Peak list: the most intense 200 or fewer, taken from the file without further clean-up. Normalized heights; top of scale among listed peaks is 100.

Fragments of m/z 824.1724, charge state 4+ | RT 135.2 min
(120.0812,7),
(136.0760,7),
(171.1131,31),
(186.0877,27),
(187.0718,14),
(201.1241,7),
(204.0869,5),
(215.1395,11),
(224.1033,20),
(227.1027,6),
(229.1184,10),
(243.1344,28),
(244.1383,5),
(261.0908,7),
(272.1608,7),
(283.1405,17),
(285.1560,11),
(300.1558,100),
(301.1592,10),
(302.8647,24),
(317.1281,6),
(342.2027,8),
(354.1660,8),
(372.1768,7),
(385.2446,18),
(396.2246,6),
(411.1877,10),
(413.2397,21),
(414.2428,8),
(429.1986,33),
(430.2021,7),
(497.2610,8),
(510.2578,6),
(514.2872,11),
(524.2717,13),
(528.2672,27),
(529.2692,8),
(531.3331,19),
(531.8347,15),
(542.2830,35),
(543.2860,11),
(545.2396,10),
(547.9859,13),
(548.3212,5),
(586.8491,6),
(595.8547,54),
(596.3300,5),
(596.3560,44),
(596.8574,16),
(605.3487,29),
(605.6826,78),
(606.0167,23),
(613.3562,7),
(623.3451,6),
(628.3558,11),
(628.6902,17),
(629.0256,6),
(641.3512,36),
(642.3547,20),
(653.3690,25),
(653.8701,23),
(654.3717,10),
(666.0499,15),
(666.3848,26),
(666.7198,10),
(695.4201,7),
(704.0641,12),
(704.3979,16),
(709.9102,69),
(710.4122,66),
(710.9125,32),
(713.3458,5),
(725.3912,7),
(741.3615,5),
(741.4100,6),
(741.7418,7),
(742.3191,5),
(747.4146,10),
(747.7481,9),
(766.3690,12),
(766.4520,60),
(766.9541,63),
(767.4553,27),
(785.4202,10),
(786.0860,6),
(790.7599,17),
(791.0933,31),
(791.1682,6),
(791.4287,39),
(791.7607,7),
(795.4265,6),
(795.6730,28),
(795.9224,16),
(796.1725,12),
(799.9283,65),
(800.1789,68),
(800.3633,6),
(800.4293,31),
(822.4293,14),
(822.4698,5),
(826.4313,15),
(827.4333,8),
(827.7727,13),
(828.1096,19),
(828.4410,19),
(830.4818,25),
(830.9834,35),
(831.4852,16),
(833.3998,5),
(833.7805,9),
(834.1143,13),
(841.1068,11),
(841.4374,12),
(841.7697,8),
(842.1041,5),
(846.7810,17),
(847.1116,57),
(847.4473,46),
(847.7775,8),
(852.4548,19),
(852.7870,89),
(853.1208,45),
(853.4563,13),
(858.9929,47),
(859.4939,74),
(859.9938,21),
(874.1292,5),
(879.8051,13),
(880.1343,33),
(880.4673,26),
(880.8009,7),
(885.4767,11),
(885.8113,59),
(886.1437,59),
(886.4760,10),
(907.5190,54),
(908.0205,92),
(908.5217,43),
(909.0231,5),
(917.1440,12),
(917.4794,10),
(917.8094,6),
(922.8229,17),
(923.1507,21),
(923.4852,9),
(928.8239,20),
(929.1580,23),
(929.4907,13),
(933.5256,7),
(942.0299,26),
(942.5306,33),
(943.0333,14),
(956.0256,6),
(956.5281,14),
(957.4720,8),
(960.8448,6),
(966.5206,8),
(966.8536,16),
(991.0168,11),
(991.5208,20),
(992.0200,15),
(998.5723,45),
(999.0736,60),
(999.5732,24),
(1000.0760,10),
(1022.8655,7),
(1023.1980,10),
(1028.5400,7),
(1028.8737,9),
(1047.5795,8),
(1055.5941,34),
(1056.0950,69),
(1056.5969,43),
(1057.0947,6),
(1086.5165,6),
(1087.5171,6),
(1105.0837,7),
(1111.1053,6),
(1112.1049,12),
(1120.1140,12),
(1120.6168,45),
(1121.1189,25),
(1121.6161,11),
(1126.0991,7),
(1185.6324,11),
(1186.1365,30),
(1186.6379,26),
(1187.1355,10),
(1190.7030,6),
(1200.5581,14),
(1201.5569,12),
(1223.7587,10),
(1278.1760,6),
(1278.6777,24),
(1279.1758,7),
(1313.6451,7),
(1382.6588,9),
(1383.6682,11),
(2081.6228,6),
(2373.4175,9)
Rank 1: IGELEVGQMENIS[+79.9663]PGQIIDEPIRPVNIPR - very strong
Mods: phosphorylation on S13
Precursor error: +2.4 ppm
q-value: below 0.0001
Organism: Homo sapiens
Fragment assignments: {"171.11": "b2", "272.16": "a3", "283.14": "int PGQ", "285.16": "int VGQ", "300.16": "b3", "301.16": "b3 M+1", "317.13": "int GQM", "342.20": "int LEV", "354.17": "int ELE-H2O", "372.18": "int ELE", "385.24": "a4", "396.22": "int PGQI", "413.24": "b4", "414.24": "b4 M+1", "429.20": "int GELE", "430.20": "int GELE M+1", "514.29": "a5", "524.27": "b5-H2O", "531.33": "y9²⁺", "531.83": "y9²⁺ M+1", "542.28": "b5", "543.29": "b5 M+1", "586.85": "y10-H2O²⁺", "595.85": "y10²⁺", "596.36": "y10²⁺ M+1", "596.86": "y10²⁺ M+2", "605.35": "y16³⁺", "613.36": "a6", "623.35": "b6-H2O", "641.35": "b6", "642.35": "b6 M+1", "653.37": "y11²⁺", "653.87": "y11²⁺ M+1", "654.37": "y11²⁺ M+2", "695.42": "y6", "709.91": "y12²⁺", "710.41": "y12²⁺ M+1", "710.91": "y12²⁺ M+2", "766.45": "y13²⁺", "766.95": "y13²⁺ M+1", "767.46": "y13²⁺ M+2", "826.43": "b8", "827.43": "b8 M+1", "830.48": "y14²⁺", "830.98": "y14²⁺ M+1", "831.49": "y14²⁺ M+2", "858.99": "y15²⁺", "859.49": "y15²⁺ M+1", "859.99": "y15²⁺ M+2", "907.52": "y16²⁺", "908.02": "y16²⁺ M+1", "908.52": "y16²⁺ M+2", "909.02": "y16²⁺ M+3", "942.03": "y17-H3PO4²⁺", "942.53": "y17-H3PO4²⁺ M+1", "943.03": "y17-H3PO4²⁺ M+2", "957.47": "b9", "991.02": "y17²⁺", "991.52": "y17²⁺ M+1", "992.02": "y17²⁺ M+2", "998.57": "y18-H3PO4²⁺", "999.07": "y18-H3PO4²⁺ M+1", "999.57": "y18-H3PO4²⁺ M+2", "1000.08": "y18-H3PO4²⁺ M+3", "1055.59": "y19-H3PO4²⁺", "1056.10": "y19-H3PO4²⁺ M+1", "1056.60": "y19-H3PO4²⁺ M+2", "1057.09": "y19-H3PO4²⁺ M+3", "1086.52": "b10", "1087.52": "b10 M+1", "1120.11": "y20-H3PO4²⁺", "1185.63": "y21-H3PO4²⁺", "1186.14": "y21-H3PO4²⁺ M+1", "1186.64": "y21-H3PO4²⁺ M+2", "1187.14": "y21-H3PO4²⁺ M+3", "1190.70": "y10", "1200.56": "b11", "1201.56": "b11 M+1", "1278.18": "y23-H3PO4²⁺", "1313.65": "b12", "1382.66": "b13-H3PO4", "1383.67": "b13-H3PO4 M+1"}

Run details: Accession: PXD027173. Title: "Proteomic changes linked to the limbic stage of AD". Sample organism: Homo sapiens. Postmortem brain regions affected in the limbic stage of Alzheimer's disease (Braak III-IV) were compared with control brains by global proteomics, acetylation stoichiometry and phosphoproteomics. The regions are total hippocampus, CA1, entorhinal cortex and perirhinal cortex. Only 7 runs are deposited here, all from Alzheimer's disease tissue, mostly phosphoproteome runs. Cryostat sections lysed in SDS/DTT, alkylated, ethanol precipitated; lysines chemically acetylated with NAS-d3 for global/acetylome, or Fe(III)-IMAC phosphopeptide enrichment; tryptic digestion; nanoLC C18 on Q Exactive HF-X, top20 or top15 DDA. The sample: material: brain tissue, entorhinal cortex; clinical group: Alzheimer's disease (Braak stage III-IV); extract: Fe(III)-IMAC phosphopeptide enrichment. Protease for the digest: trypsin. Method used for fragmentation: HCD.